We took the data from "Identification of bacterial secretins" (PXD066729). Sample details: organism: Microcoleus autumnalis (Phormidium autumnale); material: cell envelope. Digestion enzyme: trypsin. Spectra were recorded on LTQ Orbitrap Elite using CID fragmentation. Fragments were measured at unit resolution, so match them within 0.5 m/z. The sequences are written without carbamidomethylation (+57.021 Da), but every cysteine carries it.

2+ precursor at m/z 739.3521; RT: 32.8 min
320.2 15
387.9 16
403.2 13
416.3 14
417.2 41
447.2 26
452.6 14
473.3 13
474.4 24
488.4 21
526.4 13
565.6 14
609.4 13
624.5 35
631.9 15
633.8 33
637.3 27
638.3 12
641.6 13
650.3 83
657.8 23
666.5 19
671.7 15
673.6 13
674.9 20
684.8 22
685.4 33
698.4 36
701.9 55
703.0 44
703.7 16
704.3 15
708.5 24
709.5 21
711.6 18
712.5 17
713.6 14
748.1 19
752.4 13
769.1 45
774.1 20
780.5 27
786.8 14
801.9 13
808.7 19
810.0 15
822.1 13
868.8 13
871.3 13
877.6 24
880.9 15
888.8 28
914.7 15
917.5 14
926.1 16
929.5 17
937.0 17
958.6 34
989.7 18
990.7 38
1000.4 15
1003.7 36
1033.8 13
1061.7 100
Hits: {"YPDVPHAPLAPDEG": "99%"}
Mass error: +0.8 ppm
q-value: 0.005
Protein match: Lipoprotein (MXAN_5683, Q1D0K2)
Order taken from the database: Y1-P2, D3-V4, P5-H6, D12-E13
Ions assigned: 320.2 (y3); 417.2 (y4); 488.4 (y5); 698.4 (y7); 769.1 (y8); 1003.7 (y10); 609.4 (y12(2+)); 780.5 (b7); 877.6 (b8); 990.7 (b9); 1061.7 (b10); 701.9 (b13(2+))